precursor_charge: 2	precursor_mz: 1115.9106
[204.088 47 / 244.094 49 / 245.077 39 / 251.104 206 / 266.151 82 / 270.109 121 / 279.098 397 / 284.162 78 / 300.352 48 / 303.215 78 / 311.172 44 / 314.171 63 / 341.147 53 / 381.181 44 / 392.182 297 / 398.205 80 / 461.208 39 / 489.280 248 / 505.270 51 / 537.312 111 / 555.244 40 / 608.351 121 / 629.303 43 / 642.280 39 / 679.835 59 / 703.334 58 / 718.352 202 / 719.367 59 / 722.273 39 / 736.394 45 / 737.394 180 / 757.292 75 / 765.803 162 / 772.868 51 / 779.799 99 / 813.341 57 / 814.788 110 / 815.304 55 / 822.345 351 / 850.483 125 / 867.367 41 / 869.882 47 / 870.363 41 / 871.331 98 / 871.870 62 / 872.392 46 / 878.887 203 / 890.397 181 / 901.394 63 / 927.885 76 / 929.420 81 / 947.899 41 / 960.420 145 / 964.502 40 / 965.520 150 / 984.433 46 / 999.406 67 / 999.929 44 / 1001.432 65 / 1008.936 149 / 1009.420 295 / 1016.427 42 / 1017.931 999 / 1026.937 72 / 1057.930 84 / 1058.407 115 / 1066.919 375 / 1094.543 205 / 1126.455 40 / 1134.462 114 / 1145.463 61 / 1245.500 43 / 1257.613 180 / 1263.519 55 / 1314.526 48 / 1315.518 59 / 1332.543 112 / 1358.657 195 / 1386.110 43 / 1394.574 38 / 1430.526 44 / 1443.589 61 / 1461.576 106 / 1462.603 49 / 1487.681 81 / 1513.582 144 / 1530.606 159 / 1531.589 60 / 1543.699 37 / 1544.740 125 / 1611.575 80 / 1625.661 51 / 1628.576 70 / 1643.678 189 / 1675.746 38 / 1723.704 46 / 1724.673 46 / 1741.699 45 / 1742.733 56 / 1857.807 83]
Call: DYLLS[+79.9663]ES[+79.9663]EDEGDNDGERK [very high]
Elemental formula: C83H129N23O45P2
Calculated monoisotopic mass: 2229.7988 Da
Mass error: +3.5 ppm
Share of listed intensity explained: 33%
Source protein: U3 small nucleolar RNA-associated protein 14 homolog A (UTP14A, Q9BVJ6)
Precursor neutral mass: 2229.807 Da
Residues the ladder does not order: S5-E6, D9-E10, G11-D12, N13-D14, G15-E16, R17-K18
Peaks accounted for: a2 at 251.10 | b2 at 279.10 | y2 at 303.22 | b3 at 392.18 | y4 at 489.28 | b4 at 505.27 | b6-H3PO4 at 703.33 | y6 at 718.35 | y14-H3PO4^2 at 814.79 | y15-H3PO4^2 at 871.33 | y8-H2O at 872.39 | y8 at 890.40 | y16-H3PO4^2 at 927.89 | y9-H2O at 1001.43 | y17-H3PO4^2 at 1009.42 | y17^2 at 1058.41 | prec-H3PO4^2 at 1066.92 | y10 at 1134.46 | y11-H2O at 1245.50 | y11 at 1263.52 | y12-H3PO4 at 1332.54 | y12 at 1430.53 | y13-H3PO4 at 1461.58 | y14-H3PO4 at 1628.58

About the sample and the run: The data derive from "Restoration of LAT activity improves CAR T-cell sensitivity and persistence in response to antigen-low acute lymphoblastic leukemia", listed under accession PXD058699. Sample from Homo sapiens. The proteins underwent trypsin digestion. Fragment spectra were generated by HCD and measured on Q Exactive HF-X.